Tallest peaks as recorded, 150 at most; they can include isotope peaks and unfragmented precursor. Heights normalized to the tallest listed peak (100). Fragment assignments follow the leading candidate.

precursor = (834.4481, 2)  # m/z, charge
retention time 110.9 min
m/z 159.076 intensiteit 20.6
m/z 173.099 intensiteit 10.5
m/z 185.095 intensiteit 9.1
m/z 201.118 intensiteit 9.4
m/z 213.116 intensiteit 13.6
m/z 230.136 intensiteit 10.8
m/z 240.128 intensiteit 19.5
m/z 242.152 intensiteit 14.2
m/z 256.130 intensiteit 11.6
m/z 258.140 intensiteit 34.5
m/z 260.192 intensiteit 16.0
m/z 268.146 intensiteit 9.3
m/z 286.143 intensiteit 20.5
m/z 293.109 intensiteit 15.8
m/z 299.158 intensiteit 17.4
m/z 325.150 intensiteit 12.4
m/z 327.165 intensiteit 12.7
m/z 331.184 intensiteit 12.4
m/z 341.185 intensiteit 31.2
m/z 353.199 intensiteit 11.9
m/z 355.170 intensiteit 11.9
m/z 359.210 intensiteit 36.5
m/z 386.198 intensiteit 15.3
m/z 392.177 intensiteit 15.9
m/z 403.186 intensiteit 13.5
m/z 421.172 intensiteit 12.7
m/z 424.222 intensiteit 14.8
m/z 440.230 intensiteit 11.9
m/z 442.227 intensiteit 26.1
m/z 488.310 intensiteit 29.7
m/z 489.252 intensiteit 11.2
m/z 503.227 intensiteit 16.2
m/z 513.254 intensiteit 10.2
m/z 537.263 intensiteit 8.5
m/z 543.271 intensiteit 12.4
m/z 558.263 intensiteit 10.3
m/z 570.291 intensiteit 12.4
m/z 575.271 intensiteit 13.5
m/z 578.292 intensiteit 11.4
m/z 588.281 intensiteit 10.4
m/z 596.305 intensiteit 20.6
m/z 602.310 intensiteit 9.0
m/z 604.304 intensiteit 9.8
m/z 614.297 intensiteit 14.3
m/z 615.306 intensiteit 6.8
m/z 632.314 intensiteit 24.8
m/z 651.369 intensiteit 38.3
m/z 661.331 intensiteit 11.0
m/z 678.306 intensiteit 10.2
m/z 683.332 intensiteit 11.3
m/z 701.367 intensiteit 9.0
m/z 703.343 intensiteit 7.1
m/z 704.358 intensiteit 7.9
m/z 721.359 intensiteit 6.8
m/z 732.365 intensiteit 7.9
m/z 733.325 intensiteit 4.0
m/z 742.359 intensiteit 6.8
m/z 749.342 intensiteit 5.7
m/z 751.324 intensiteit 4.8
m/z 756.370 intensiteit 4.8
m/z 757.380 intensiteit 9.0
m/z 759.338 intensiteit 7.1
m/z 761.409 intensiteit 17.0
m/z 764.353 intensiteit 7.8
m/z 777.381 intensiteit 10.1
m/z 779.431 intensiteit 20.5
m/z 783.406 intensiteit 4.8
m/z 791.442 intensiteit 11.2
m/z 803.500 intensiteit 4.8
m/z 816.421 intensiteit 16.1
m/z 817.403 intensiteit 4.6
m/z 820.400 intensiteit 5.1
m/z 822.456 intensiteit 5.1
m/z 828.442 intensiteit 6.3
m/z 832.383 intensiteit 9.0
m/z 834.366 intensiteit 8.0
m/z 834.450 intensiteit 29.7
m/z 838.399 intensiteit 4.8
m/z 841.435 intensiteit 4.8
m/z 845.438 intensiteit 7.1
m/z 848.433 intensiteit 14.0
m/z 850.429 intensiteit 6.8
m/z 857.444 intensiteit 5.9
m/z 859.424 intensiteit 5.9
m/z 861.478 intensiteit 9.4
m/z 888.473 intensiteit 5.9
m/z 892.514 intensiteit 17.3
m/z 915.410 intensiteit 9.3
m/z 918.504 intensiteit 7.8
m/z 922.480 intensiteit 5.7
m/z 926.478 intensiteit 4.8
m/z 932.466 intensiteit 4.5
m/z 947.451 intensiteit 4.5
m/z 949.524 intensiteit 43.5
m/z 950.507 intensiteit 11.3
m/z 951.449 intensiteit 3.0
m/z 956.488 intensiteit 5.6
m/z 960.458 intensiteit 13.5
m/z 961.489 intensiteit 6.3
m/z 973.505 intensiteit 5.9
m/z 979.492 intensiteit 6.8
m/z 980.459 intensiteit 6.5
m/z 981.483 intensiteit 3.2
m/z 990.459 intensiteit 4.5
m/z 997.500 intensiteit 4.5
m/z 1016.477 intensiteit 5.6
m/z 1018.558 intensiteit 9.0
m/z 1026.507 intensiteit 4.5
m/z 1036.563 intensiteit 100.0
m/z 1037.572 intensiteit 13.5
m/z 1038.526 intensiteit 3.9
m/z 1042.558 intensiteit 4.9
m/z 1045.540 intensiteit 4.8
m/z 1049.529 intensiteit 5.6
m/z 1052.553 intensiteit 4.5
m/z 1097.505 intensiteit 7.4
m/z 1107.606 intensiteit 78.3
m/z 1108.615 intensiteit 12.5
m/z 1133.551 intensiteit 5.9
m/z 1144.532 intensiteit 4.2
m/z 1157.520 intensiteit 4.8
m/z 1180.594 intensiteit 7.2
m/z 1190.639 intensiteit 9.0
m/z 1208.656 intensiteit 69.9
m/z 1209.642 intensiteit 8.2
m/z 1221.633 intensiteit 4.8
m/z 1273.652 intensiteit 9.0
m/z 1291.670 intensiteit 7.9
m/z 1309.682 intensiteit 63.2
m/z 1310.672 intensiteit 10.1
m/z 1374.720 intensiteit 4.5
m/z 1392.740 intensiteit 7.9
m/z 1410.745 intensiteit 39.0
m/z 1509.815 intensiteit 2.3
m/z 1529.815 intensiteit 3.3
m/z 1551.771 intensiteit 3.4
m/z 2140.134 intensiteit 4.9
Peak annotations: y2+ +LK 260.192; y4+ +EV 488.310; y5+ +Y 651.369; y6+ +Q 779.431; y7+ +L 892.514; y8+ +G 949.524; y9+ +S 1036.563; y10+ +A 1107.606; y11+ +T 1208.656; y12+ +T 1309.682; y13+ +T 1410.745; y14+ +V 1509.815; b2+ +TG 159.076; b3+ +V 258.140; b7+ 632.314; b12+ 1180.594; y6-H2O+ 761.409; y9-H2O+ 1018.558; y11-H2O+ 1190.639; y11-NH3++ 596.305; y12-H2O+ 1291.670; y13-H2O+ 1392.740; b4-H2O+ 341.185; b5-H2O+ 442.227; b6-H2O+ 543.271; internal QYE 421.172; y9+ isotope 1037.572; y10+ isotope 1108.615
Plausible peptides:
- TGVTTTASGLQYEVLK [50%]
- TGVTTTASGLQYEVIK [50%]
These differ only by I and L, which have the same mass.

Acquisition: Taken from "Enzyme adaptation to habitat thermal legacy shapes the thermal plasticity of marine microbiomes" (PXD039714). Recorded for this sample: organism: marine sediment microbial community; material: marine sediment proteome. Digestion protease: trypsin. Measurements were performed with TripleTOF 5600 as the instrument.